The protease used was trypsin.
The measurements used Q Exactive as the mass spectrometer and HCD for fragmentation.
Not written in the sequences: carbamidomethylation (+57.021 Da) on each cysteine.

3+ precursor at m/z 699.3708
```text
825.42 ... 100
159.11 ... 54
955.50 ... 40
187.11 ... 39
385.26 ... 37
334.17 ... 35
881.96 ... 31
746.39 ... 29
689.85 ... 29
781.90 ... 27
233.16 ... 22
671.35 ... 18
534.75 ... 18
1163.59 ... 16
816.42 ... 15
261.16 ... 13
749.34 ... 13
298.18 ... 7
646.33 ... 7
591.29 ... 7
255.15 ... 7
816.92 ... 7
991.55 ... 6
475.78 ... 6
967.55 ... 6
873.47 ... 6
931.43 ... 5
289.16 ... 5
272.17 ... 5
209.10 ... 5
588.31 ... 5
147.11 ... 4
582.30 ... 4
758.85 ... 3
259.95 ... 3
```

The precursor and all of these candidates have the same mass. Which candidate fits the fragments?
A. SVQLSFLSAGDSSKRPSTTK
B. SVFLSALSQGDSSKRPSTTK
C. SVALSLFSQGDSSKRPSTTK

B
Looking at matched b and y ions, we get 6 for A, 13 for B and 8 for C.

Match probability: 99%
Ions assigned:
y1 147.11
a2 159.11
b2 187.11
internal FL-CO 233.16
internal FL 261.16
b3 334.17
y11^2 582.30
y17^3 588.31
y12^2 646.33
y13^2 689.85
y14^2 746.39
y15^2 781.90
y16-H2O^2 816.42
y16-NH3^2 816.92
y16^2 825.42
y17-NH3^2 873.47
y17^2 881.96
y18^2 955.50
y9 991.55
y11 1163.59